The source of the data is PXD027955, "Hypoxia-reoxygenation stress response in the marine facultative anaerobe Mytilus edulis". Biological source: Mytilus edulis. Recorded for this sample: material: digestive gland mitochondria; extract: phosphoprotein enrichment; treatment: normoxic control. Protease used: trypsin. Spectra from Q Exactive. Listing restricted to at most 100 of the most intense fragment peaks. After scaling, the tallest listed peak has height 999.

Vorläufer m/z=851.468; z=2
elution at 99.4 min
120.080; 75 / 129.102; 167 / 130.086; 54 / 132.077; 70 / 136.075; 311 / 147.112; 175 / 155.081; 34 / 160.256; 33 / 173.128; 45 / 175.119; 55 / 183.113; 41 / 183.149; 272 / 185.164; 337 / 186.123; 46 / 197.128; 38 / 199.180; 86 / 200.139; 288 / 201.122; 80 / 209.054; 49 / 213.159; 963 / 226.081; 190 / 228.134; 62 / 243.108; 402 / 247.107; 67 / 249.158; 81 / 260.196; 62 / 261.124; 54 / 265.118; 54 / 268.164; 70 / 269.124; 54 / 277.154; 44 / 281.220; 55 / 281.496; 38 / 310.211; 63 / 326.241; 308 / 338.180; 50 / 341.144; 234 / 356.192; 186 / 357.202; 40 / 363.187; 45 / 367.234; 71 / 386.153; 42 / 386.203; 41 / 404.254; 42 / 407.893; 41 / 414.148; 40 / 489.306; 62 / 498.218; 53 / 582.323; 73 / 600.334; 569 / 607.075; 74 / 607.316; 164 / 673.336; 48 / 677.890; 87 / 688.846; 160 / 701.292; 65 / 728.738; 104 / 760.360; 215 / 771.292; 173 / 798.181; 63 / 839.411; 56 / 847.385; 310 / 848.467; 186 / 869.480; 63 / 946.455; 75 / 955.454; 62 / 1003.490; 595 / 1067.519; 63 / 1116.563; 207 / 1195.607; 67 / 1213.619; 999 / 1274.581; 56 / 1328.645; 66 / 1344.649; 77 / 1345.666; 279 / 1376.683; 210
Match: VLIYPIGVSC(cam)PQDLK - 0.99
Formula: C78H128N18O22S; Bond coverage: 10 of 14; From protein: Nose resistant-to-fluoxetine protein N-terminal domain-containing protein (MEDL_44452, A0A8S3TDZ8); Residues: 212-226; Taxon: Mytilus edulis; Precursor neutral mass: 1700.921 Da; Residues whose order the peaks leave open: V1-L2, V8-S9, P11-D13
Fragment assignments: {"y11+": 1213.619, "b2+": 213.159, "y9+": 1003.490, "y5+": 600.334, "a2+": 185.164, "imm. Y": 136.075, "b3+": 326.241, "PQD internal": 341.144, "y6+": 760.360, "y12+": 1376.683, "y10+": 1116.563, "y1+": 147.112, "y1-H2O+": 129.102, "y11++": 607.316, "y12++": 688.846, "IY-CO internal": 249.158, "y8+": 946.455, "y5-H2O+": 582.323, "PIGV internal": 367.234, "PIG internal": 268.164, "y11-H2O+": 1195.607, "b4+": 489.306, "y2+": 260.196, "YP internal": 261.124, "y1-NH3+": 130.086, "IY internal": 277.154}